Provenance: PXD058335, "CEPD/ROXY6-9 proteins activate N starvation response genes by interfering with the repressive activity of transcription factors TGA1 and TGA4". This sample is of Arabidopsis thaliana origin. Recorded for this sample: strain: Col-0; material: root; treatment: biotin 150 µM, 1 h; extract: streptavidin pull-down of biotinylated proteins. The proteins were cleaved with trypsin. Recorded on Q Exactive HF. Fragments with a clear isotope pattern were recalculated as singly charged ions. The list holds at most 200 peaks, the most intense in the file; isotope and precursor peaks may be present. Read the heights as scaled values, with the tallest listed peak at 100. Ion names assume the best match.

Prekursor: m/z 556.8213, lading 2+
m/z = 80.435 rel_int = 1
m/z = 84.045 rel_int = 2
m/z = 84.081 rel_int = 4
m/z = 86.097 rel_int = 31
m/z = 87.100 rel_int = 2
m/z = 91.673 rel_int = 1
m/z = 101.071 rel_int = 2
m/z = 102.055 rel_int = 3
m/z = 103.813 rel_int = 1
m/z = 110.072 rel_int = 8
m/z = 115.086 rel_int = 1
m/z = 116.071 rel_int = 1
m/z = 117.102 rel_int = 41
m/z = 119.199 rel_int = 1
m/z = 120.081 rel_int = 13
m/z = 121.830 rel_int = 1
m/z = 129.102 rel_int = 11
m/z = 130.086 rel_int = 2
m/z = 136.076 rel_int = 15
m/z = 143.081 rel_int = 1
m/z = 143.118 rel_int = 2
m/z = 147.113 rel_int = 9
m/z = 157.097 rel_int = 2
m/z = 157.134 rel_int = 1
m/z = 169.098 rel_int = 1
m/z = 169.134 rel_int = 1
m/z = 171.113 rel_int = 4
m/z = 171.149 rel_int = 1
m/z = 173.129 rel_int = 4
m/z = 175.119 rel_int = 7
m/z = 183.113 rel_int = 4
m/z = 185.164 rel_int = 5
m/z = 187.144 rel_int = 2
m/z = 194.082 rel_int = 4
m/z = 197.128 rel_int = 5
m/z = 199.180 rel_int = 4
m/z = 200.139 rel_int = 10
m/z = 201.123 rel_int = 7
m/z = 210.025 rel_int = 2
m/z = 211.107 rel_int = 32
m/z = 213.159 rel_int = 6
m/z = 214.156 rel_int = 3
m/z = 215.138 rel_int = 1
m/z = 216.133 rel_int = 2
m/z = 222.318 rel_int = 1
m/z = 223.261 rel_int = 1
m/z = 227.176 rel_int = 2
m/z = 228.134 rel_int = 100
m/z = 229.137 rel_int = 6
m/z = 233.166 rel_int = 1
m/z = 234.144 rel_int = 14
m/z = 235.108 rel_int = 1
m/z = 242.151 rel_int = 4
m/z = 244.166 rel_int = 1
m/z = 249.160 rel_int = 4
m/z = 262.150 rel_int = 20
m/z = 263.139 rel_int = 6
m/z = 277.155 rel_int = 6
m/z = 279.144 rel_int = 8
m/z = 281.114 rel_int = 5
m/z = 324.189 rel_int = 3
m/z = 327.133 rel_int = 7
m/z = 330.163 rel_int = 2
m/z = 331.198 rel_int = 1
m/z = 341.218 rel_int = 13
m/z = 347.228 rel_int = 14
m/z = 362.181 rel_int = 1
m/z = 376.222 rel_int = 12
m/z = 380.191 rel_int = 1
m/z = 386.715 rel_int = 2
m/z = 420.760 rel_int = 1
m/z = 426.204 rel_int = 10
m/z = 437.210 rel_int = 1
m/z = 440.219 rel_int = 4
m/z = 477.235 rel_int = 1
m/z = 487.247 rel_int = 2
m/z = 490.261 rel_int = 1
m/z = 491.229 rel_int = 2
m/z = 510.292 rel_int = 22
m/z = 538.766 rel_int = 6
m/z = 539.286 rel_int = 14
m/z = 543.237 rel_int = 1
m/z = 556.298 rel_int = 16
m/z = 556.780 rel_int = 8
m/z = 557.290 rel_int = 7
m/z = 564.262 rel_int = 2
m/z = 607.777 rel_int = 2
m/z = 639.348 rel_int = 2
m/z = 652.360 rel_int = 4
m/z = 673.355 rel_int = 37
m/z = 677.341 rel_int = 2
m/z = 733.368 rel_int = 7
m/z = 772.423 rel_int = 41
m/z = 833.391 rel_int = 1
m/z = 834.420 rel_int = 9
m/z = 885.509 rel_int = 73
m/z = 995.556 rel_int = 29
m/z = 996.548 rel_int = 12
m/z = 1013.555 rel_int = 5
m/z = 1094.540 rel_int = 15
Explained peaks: 147.113: y1 +K, 234.144: y2 +S, 347.228: y3 +L, 510.292: y4 +Y, 673.355: y5 +Y, 772.423: y6 +V, 386.715: y6++, 885.509: y7 +I, 228.134: b2 +VQ, 341.218: b3 +I, 129.102: y1-H2O, 130.086: y1-NH3, 216.133: y2-H2O, 995.556: y8-H2O, 211.107: b2-NH3, 324.189: b3-NH3, 200.139: a2, 173.129: LS-CO internal, 183.113: LS-H2O internal, 185.164: IV-CO internal, 201.123: LS internal, 213.159: IV internal, 214.156: QI-CO internal, 242.151: QI internal, 249.160: YL-CO internal, 263.139: VY internal, 277.155: YL internal, 327.133: YY internal, 376.222: IVY internal, 426.204: VYY internal, 440.219: YYL internal, 539.286: IVYY internal, 84.045: immonium Q-NH3, 84.081: immonium K-NH3, 86.097: immonium L/I, 101.071: immonium Q, 136.076: immonium Y, 87.100: immonium L/I iso1, 229.137: b2 iso1
Sequence: VQIVYYLSK (0.99)
PTMs: none; Formula: C54H85N11O14; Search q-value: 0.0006; Neutral mass: 1111.628 Da